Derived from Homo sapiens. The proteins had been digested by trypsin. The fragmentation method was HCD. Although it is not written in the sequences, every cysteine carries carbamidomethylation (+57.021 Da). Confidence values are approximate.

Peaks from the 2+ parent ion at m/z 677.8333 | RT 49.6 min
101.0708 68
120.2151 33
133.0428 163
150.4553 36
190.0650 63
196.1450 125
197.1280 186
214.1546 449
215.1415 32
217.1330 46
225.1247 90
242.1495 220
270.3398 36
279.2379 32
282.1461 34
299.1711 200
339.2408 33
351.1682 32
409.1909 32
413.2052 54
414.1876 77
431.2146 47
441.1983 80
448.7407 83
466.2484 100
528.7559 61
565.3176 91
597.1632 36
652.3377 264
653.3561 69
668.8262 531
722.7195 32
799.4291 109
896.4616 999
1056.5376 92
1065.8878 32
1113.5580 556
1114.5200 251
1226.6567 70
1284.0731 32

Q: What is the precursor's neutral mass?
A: Result 1353.652 Da; calc: (m/z − 1.00728) × 2.

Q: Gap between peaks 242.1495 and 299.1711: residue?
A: Gap of 57.0216 observed, consistent with residue mass 57.0215 for glycine (G).

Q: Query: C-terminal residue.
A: R = arginine.

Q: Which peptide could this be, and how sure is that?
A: QLGCPFSVFGSR, probability 0.99

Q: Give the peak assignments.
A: a1 101.0708 | immonium C(cam) 133.0428 | a2 214.1546 | b2-17 225.1247 | b2 242.1495 | b3-17 282.1461 | b3 299.1711 | b4-18 441.1983 | y8^2 448.7407 | y4 466.2484 | y9^2 528.7559 | y5 565.3176 | y6 652.3377 | parent-18^2 668.8262 | y8 896.4616